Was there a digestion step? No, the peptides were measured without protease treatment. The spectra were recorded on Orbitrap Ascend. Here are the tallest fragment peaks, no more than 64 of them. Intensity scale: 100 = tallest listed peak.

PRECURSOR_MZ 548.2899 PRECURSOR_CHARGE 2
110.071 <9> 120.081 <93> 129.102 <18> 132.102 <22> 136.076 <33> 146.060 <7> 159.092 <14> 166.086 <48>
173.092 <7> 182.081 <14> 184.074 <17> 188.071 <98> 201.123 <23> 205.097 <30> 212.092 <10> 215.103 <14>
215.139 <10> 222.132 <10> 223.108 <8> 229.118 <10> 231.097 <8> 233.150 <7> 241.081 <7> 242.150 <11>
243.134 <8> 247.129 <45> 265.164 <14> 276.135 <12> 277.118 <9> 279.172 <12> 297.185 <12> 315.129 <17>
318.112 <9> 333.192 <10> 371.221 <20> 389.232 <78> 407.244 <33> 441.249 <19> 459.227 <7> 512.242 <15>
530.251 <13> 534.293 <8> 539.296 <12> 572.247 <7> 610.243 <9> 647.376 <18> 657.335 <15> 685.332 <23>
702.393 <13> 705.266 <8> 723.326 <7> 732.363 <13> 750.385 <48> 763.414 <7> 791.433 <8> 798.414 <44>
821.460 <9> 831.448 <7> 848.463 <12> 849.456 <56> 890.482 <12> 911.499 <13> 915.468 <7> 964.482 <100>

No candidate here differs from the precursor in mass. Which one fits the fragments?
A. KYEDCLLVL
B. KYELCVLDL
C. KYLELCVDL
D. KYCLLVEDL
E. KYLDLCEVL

Answer: C

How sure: 98%
Peak annotations: b8 at 964.48 | b7 at 849.46 | b6 at 750.39 | y2 at 247.13 | imm. Y at 136.08 | y1 at 132.10 | b5 at 647.38 | y2-H2O at 229.12 | a7 at 821.46 | internal CVD at 318.11 | b4 at 534.29 | internal LELC at 459.23 | b7-H2O at 831.45